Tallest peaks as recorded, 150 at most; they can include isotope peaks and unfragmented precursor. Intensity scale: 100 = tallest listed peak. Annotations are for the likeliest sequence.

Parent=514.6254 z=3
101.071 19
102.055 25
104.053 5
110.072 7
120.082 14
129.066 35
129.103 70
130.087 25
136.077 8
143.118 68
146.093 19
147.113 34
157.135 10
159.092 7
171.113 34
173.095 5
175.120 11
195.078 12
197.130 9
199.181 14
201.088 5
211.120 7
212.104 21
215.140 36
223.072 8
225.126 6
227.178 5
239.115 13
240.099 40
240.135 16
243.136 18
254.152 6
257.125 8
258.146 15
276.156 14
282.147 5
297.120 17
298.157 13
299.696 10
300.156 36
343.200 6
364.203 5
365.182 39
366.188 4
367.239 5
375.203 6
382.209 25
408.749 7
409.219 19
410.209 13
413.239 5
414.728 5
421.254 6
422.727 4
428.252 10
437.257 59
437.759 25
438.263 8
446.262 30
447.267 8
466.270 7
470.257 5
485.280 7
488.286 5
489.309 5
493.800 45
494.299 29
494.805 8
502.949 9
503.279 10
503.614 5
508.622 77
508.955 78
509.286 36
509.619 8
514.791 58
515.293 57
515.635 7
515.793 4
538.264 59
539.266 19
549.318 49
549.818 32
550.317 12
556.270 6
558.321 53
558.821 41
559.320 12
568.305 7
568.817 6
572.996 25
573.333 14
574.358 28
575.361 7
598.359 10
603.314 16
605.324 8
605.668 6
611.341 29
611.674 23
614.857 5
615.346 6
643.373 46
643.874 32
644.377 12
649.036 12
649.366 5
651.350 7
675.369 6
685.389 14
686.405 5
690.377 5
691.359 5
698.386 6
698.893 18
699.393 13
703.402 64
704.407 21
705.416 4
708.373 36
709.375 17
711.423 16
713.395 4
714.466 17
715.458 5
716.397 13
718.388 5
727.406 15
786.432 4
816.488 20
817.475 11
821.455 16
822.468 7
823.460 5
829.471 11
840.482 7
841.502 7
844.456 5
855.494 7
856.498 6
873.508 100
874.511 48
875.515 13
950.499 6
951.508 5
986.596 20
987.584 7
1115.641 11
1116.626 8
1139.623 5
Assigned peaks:
147.113 y_1
276.156 y_2
446.262 y_4
574.358 y_5
703.402 y_6
816.488 y_7
408.749 y_7++
873.508 y_8
437.257 y_8++
986.596 y_9
493.800 y_9++
1115.641 y_10
558.321 y_10++
614.857 y_11++
643.373 y_12++
257.125 b_2
556.270 b_5
698.386 b_13++
129.103 y_1-H2O
130.087 y_1-NH3
258.146 y_2-H2O
428.252 y_4-H2O
685.389 y_6-H2O
343.200 y_6-H2O++
855.494 y_8-H2O
485.280 y_9-NH3++
549.318 y_10-H2O++
698.893 y_13-NH3++
239.115 b_2-H2O
240.099 b_2-NH3
297.120 b_3-NH3
409.219 b_4-H2O
410.209 b_4-NH3
538.264 b_5-H2O
651.350 b_6-H2O
708.373 b_7-H2O
821.455 b_8-H2O
950.499 b_9-H2O
568.305 b_11-H2O++
101.071 a_1
508.622 p-H2O+++
143.118 internal GI-CO
171.113 internal GI
215.140 internal IE-CO
225.126 internal IE-H2O
243.136 internal IE
282.147 internal GIE-H2O
300.156 internal GIE
413.239 internal GIEI
102.055 Imm-E
437.759 y_8++ iso1
438.263 y_8++ iso2
447.267 y_4 iso1
494.299 y_9++ iso1
494.805 y_9++ iso2
508.955 p-H2O+++ iso1
509.286 p-H2O+++ iso2
509.619 p-H2O+++ iso3
539.266 b_5-H2O iso1
549.818 y_10-H2O++ iso1
550.317 y_10-H2O++ iso2
558.821 y_10++ iso1
559.320 y_10++ iso2
575.361 y_5 iso1
643.874 y_12++ iso1
644.377 y_12++ iso2
699.393 y_13-NH3++ iso1
704.407 y_6 iso1
705.416 y_6 iso2
709.375 b_7-H2O iso1
856.498 y_8-H2O iso1
874.511 y_8 iso1
875.515 y_8 iso2
951.508 b_9-H2O iso1
Ranked matches: {"QQGIEIGIEKGIEK": 0.99}
PTMs: none
Mass error: +5.4 ppm
Intensity explained: 68%
Backbone bonds with an ion: 11 of 13
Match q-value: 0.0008
Protein: DUF4351 domain-containing protein (SAMN02745219_02160, A0A1M6I080)
Specificity: one end was not made by the enzyme

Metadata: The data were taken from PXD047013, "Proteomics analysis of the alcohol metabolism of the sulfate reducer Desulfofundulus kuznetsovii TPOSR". This one is from Desulfofundulus sp. TPOSR. Sample conditions: strain: TPOSR (DSM 110707); genome: GCF_011393055.1; material: cells; treatment: lactate (20 mM) as electron donor; time: mid-exponential phase. Protease used: trypsin. Fragmentation was carried out by HCD, with Orbitrap Exploris 480 as the instrument.